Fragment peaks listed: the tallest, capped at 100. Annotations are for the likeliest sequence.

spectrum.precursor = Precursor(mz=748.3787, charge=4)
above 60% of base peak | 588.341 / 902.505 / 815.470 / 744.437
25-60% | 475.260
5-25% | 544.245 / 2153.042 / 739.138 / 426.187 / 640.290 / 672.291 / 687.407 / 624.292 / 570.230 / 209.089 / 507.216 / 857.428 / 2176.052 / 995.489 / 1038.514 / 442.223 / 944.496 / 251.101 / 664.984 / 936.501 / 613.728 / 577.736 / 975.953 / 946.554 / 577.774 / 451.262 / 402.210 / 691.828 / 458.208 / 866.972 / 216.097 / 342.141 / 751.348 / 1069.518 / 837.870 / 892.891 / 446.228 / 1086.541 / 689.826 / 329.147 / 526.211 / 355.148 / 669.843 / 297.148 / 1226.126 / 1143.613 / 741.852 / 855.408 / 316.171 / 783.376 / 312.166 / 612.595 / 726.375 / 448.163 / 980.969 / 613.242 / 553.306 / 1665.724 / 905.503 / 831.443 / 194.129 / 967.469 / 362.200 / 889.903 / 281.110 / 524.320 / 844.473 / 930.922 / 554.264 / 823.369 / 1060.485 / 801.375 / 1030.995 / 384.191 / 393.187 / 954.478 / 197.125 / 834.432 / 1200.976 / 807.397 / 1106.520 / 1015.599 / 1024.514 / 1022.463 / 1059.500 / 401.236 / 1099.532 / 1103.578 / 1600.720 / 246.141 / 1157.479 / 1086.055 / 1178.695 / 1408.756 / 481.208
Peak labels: 475.260 is y4 | 588.341 is y5 +L | 687.407 is y6 +V | 744.437 is y7 +G | 815.470 is y8 +A | 902.505 is y9 +S | 1015.599 is y10 +L | 1103.578 is y21++ | 669.843 is y25++++ | 216.097 is b2 +SQ | 544.245 is b5 +VND | 2176.052 is b20 | 640.290 is b6-NH3 | 1086.541 is b10-H2O | 329.147 is int VND
Candidate: SQVNDLQATFSGIHSFQDLSAGVLAQTR
Posterior probability: 90%
Other candidates: none
Chemical formula: C129H204N38O44; Monoisotopic mass: 2989.4894 Da; Intensity explained: 36%; Bond coverage: 11 of 27; From protein: Perilipin-3 (Plin3, Q9DBG5); Location: 368-395; Order taken from the database: S1-Q2, N4-D5, L6-Q7, A8-D18, A25-R28

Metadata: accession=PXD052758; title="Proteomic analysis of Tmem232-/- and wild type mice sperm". The sample was prepared from Mus musculus. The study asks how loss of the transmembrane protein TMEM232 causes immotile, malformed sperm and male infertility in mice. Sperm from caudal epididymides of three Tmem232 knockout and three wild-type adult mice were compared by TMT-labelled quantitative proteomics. Experimental condition: material: sperm from caudal epididymis; time: 8 weeks old; multiplexed genotypes: Tmem232 knockout and wild type. The digest was prepared with trypsin. MS/MS acquired on timsTOF Pro. Multiply charged fragments may be listed at their singly charged m/z, since the data were charge-deconvoluted.